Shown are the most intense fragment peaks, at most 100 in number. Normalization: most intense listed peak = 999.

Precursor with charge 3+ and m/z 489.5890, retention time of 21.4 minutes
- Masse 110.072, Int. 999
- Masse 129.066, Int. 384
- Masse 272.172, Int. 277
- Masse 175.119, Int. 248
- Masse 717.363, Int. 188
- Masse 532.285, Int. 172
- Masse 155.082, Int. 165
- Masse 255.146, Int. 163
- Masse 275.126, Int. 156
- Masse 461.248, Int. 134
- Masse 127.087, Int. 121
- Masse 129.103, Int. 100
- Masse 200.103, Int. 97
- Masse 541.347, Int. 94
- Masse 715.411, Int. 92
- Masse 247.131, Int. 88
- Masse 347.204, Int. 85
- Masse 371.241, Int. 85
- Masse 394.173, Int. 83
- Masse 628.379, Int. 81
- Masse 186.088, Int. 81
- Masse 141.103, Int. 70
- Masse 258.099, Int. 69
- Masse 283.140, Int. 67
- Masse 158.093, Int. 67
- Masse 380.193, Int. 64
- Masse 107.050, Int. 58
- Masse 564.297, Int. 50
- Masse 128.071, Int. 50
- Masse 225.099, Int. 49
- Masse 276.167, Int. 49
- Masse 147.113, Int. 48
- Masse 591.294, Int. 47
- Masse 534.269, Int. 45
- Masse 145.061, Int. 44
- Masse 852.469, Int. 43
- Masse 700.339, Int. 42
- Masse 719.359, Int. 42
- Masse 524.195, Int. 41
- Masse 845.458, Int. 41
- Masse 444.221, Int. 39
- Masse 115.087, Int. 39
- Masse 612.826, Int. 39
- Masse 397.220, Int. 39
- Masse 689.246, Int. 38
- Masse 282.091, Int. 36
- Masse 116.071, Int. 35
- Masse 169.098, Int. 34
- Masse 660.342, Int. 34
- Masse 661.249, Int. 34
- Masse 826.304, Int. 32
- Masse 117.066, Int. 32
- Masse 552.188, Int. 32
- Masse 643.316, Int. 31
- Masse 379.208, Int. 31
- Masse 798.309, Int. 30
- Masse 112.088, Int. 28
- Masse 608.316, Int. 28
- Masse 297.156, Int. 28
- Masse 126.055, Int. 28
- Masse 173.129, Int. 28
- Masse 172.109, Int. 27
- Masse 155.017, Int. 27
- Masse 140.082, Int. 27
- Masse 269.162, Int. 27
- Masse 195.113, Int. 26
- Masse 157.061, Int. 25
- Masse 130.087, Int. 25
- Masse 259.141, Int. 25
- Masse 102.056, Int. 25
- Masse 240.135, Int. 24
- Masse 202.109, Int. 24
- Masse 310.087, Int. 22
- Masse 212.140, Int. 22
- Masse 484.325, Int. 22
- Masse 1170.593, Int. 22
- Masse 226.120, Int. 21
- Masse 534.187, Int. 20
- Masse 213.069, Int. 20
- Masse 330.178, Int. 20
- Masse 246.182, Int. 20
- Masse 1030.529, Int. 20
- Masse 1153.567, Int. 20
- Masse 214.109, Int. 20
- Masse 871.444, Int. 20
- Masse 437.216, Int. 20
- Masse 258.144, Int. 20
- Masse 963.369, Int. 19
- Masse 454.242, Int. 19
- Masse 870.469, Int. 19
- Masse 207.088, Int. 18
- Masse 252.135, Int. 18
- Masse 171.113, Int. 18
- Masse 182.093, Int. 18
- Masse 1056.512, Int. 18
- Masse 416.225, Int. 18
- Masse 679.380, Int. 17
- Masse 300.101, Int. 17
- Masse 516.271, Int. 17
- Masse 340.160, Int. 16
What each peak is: no assignments
Proposed peptides: no peptide assigned

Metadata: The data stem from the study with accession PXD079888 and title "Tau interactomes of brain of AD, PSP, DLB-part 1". The sample comes from Homo sapiens. Experimental condition: material: postmortem brain; clinical group: dementia with Lewy bodies; treatment: pull-down with T18 anti-misfolded tau antibody. Digestion protease: trypsin. Fragmentation by HCD; spectra measured on Q Exactive.